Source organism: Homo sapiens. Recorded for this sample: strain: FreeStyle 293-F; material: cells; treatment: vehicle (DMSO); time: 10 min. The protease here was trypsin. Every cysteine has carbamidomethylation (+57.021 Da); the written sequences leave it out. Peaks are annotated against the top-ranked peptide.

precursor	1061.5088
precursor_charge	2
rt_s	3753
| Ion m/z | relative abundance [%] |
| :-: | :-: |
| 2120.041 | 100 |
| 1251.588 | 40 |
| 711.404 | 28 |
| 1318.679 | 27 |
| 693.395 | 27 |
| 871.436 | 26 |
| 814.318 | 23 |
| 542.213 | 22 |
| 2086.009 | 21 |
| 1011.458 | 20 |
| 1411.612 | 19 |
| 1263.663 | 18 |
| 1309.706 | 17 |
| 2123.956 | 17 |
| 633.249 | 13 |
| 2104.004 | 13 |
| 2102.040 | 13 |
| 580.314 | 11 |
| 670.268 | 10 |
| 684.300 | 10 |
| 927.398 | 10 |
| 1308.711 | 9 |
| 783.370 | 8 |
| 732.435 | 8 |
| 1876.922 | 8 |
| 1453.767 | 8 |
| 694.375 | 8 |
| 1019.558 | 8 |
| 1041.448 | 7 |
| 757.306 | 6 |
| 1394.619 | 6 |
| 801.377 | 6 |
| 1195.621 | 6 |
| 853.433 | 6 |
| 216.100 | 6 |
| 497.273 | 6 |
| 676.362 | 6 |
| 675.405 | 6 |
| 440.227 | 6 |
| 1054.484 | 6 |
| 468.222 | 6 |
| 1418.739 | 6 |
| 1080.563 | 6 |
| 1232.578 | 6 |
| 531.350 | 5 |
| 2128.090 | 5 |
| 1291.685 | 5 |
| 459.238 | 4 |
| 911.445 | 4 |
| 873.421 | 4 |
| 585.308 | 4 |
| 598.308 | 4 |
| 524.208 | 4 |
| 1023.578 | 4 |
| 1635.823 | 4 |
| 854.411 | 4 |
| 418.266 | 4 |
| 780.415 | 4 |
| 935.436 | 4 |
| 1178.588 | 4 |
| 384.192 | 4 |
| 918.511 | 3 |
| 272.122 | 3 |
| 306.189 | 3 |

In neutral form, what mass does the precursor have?
Subtract 1.00728 from the m/z and multiply the result by 2: 2121.003 Da.

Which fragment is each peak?
542.213 → y5
670.268 → y6
757.306 → y7
814.318 → y8
927.398 → y9
1041.448 → y10
1251.588 → y12
1411.612 → y13
216.100 → b2
384.192 → b4
497.273 → b5
598.308 → b6
711.404 → b7
871.436 → b8
1195.621 → b11
1308.711 → b12
524.208 → y5-H2O
580.314 → b6-H2O
693.395 → b7-H2O
694.375 → b7-NH3
853.433 → b8-H2O
854.411 → b8-NH3
1178.588 → b11-NH3
1291.685 → b12-NH3
585.308 → PLTLC internal

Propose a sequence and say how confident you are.
- NTAPLTLCPLNIGSQGSTDY: secure

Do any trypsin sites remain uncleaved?
No.

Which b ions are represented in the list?
b2, b4, b5, b6, b7, b8, b11 and b12.